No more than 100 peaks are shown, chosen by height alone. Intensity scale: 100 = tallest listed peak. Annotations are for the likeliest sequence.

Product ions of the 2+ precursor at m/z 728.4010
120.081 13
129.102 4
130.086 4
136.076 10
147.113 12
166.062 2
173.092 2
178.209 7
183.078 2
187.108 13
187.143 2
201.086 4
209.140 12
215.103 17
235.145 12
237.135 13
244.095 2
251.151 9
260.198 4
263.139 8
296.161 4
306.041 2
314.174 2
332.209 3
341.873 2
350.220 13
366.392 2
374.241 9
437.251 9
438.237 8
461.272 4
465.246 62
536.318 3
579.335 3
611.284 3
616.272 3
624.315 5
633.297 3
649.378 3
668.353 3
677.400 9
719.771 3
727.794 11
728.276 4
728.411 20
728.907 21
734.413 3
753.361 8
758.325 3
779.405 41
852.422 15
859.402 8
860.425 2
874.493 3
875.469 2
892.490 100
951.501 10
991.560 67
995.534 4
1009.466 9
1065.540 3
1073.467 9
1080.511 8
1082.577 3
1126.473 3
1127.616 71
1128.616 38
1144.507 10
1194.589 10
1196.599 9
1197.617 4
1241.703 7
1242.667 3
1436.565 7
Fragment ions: 147.113 (y1 +K) | 260.198 (y2 +L) | 374.241 (y3 +N) | 461.272 (y4 +S) | 779.405 (y7 +GNF) | 892.490 (y8 +L) | 991.560 (y9 +V) | 1241.703 (y11 +IH) | 215.103 (b2 +DV) | 465.246 (b4 +IH) | 677.400 (b6 +VL) | 995.534 (b9 +GNF) | 1196.599 (b11 +SN) | 129.102 (y1-H2O) | 130.086 (y1-NH3) | 875.469 (y8-NH3) | 438.237 (y8-NH3²⁺) | 1065.540 (b10-NH3) | 187.108 (a2) | 437.251 (a4) | 209.140 (internal-HV-CO) | 237.135 (internal-HV) | 251.151 (internal-IH) | 350.220 (internal-VIH) | 120.081 (imm F)
Sequence: DVIHVLGNFSNLK (prob. 99%)
Modifications: none
Precursor mass error: -0.5 ppm
Bonds covered: 8 of 12
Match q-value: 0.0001
Taxon: Trichoplusia ni

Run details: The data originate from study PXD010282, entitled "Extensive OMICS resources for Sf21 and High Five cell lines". Species listed for the study: Spodoptera frugiperda and Trichoplusia ni. Sample conditions: strain: High Five; material: cells; extract: tryptic peptides, high pH reversed-phase prefractionated; method: MaxQuant Andromeda peak list, HCD FTMS. Digest: trypsin. Fragment peaks have been charge-reduced to 1+ wherever their charge could be determined.